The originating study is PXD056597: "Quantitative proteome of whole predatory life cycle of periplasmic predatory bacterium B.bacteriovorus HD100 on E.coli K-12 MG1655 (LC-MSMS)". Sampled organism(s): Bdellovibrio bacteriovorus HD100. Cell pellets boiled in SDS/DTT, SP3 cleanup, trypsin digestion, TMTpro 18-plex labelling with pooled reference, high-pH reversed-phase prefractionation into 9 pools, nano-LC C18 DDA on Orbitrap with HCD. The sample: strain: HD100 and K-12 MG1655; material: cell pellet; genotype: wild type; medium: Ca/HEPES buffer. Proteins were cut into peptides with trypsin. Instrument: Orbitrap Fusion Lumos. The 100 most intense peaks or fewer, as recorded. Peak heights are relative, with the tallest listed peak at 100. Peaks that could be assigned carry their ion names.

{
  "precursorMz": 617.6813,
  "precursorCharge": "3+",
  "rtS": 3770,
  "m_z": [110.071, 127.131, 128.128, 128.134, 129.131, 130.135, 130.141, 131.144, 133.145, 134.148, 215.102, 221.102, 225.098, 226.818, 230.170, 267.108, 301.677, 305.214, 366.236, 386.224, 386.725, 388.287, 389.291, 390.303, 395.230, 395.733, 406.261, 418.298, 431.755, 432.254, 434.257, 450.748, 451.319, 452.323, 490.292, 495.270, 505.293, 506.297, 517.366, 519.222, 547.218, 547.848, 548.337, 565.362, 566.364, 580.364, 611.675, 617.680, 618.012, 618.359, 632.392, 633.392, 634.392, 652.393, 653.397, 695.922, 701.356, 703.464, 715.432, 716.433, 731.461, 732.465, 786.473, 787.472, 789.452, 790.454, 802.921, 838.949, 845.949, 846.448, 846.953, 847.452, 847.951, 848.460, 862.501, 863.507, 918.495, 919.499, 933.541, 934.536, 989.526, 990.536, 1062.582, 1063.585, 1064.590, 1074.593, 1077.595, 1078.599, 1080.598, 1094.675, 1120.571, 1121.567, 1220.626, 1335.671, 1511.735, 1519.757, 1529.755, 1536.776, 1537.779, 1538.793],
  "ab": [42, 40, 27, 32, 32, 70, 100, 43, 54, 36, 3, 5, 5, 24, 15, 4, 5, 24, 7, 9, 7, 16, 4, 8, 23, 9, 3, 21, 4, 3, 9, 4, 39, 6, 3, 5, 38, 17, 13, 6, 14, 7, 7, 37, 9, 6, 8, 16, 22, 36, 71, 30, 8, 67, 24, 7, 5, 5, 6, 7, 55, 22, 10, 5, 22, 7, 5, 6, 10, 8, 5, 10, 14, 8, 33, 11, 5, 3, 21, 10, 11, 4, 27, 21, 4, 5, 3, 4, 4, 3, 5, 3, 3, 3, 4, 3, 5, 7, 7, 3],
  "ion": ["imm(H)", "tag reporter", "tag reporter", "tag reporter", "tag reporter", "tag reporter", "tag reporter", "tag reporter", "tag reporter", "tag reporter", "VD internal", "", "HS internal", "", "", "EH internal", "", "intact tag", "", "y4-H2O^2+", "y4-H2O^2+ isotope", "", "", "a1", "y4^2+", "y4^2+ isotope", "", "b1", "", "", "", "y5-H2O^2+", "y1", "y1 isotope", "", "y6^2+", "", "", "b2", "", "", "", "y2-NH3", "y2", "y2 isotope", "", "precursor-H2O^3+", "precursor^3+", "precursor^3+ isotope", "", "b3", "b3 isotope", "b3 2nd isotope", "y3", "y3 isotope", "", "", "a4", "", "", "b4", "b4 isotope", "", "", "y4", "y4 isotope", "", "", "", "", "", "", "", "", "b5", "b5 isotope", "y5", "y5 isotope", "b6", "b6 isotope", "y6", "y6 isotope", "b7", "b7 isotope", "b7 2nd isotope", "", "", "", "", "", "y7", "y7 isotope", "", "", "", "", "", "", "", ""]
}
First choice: (tmtpro)-LVDVMAEHSNK(tmtpro) [almost certain, 99%]
Modifications: a TMTpro tag on the N-terminus and a TMTpro tag on K11
Formula: C68[13C]14H137N17[15N]4O24S
Theoretical neutral mass: 1850.0217 Da
Precursor mass error: +0.2 ppm
Bond coverage: 10 of 10
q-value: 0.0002
Neutral mass: 1850.022 Da
Order not fixed by the main ion series: none